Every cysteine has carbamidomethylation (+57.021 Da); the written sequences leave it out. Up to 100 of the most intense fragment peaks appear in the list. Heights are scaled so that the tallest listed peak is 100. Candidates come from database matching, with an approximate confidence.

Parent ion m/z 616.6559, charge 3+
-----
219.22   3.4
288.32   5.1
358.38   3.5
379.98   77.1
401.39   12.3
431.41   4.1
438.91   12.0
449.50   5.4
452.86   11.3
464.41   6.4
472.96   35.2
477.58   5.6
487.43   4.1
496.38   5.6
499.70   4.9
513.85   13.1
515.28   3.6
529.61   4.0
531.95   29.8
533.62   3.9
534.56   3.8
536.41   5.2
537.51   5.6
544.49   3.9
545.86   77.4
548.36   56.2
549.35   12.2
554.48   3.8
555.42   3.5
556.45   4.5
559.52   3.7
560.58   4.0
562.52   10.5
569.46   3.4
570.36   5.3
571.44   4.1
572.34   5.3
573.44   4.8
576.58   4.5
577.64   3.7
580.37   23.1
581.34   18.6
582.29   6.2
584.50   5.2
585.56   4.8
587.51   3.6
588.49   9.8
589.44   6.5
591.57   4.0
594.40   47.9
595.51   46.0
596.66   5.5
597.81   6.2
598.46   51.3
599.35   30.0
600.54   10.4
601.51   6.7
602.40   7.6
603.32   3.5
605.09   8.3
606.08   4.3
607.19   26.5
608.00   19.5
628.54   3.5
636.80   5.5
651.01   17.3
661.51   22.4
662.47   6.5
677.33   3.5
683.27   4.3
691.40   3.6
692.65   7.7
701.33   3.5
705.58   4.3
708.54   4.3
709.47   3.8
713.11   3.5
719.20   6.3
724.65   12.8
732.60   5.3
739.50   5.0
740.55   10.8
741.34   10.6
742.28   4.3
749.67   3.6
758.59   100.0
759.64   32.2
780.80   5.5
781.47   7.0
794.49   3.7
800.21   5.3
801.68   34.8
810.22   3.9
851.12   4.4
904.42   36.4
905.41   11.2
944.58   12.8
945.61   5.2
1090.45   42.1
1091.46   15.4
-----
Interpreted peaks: 288.32 (y2 +IR), 401.39 (y3 +L), 548.36 (y4 +F), 661.51 (y5 +L), 758.59 (y6 +P), 379.98 (y6²⁺), 944.58 (y7 +W), 472.96 (y7²⁺), 554.48 (y8²⁺ +Y), 801.68 (y12²⁺), 851.12 (y13²⁺ +V), 904.42 (b7), 452.86 (b7²⁺), 1090.45 (b8 +W), 545.86 (b8²⁺), 594.40 (b9²⁺ +P), 651.01 (b10²⁺ +L), 724.65 (b11²⁺ +F), 740.55 (y6-H2O), 549.35 (y4 13C), 662.47 (y5 13C), 759.64 (y6 13C), 905.41 (b7 13C), 945.61 (y7 13C), 1091.46 (b8 13C)
Potential peptides:
- M[Oxidation]VDEHLYWPLFLIR 99%
Calculated monoisotopic mass: 1846.9440 Da | Explained intensity: 54% | Bond coverage: 9 of 13 | Source protein: Failed axon connections-like protein (A0A8W8L3P2) | Location: 139-152 | Protein's organism: Magallana gigas | Order not fixed by the main ion series: D3-L6, I13-R14

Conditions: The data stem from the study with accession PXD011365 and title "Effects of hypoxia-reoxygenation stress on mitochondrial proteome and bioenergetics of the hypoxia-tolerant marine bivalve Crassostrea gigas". organism=Magallana gigas. Sample details: material: gill mitochondria; extract: phosphoprotein-enriched mitochondrial proteins. Proteins were cut into peptides with trypsin. Fragment tolerance: 0.5 m/z.